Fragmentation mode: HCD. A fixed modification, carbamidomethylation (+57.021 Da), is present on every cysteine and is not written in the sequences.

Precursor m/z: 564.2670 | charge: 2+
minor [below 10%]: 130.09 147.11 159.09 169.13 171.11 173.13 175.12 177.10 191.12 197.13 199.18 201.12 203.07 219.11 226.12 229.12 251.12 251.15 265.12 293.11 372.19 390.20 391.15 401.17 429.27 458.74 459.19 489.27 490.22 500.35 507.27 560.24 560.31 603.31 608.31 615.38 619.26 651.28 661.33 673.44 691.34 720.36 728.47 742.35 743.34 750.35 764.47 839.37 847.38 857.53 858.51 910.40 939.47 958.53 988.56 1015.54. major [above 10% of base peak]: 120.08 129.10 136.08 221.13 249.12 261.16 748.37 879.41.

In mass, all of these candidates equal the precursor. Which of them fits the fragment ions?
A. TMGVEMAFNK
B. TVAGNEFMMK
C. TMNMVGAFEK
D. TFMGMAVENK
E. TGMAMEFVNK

Choose D, TFMGMAVENK. Match counts for b and y ions: 2 for A, 2 for B, 1 for C, 9 for D and 2 for E.

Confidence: 99%
Identified fragments: imm. F = 120.08; y1-H2O = 129.10; y1-NH3 = 130.09; y1 = 147.11; int. AV = 171.11; int. VE-CO = 201.12; a2 = 221.13; int. VE = 229.12; b2 = 249.12; y2 = 261.16; y3-H2O = 372.19; y3 = 390.20; int. MGMA = 391.15; y4 = 489.27; y5 = 560.31; y6 = 691.34; y7 = 748.37; y8 = 879.41